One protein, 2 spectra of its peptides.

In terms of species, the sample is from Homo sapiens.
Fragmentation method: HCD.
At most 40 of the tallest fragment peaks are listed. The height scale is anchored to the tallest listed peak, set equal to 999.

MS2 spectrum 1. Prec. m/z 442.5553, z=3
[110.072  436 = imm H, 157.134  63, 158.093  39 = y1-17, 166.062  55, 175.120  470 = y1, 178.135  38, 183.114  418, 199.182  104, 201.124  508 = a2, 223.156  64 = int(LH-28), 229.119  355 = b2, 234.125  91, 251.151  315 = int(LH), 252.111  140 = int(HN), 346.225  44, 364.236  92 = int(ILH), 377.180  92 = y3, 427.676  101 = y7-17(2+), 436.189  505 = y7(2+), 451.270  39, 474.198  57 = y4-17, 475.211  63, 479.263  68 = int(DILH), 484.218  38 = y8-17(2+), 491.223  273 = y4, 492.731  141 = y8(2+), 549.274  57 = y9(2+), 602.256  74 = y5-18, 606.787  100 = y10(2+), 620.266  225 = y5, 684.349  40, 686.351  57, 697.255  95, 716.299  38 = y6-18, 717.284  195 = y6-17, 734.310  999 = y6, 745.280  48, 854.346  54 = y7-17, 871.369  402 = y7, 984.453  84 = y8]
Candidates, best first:
#1 LDILHNENSDR: 0.99

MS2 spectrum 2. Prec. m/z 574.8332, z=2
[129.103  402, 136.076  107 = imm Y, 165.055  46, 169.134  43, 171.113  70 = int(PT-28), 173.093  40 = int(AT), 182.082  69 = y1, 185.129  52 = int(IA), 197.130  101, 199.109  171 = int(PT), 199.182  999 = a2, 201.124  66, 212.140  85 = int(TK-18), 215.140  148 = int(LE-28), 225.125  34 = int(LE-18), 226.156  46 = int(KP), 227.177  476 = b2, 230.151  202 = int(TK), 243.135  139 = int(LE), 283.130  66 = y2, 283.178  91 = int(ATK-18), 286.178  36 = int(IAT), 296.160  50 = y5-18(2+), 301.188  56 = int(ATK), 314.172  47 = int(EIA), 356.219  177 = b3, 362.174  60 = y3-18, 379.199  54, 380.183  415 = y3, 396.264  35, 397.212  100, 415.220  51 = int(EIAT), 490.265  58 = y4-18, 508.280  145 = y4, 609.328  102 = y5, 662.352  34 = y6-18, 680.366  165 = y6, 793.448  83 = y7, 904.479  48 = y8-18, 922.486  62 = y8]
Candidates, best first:
#1 LLEIATKPTY: 0.99

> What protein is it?
Merlin (NF2, P35240).

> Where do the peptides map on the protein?
LLEIATKPTY (472-481), LDILHNENSDR (558-568).

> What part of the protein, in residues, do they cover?
The peptides include 21 of the 595 residues of the protein (4%).